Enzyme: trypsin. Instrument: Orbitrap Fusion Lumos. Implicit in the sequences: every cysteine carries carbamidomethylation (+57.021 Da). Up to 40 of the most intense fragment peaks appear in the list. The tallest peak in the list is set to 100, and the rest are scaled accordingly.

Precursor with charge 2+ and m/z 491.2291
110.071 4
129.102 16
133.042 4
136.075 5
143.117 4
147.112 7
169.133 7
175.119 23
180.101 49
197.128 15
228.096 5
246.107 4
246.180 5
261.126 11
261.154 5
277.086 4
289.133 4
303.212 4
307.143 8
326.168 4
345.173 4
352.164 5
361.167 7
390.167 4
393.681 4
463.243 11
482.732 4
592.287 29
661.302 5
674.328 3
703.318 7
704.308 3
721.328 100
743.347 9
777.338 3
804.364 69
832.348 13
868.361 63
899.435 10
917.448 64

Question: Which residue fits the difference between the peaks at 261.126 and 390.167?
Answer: Peak-to-peak difference 129.041; matches glutamate (E), residue mass 129.043.

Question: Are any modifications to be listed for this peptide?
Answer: Yes, list oxidation on M2.

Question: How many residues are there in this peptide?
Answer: Residues: 7.

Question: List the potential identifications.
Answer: LM(ox)EECKR
Estimated probability: 99%

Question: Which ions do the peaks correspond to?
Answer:
175.12,y1
303.21,y2
463.24,y3
592.29,y4
721.33,y5
361.17,y5(2+)
868.36,y6
261.13,b2
390.17,b3
703.32,y5-18
704.31,y5-17
352.16,y5-18(2+)
804.36,y6-64
197.13,b2-64
326.17,b3-64
277.09,int. M(ox)E
289.13,int. CK
133.04,imm(C(cam))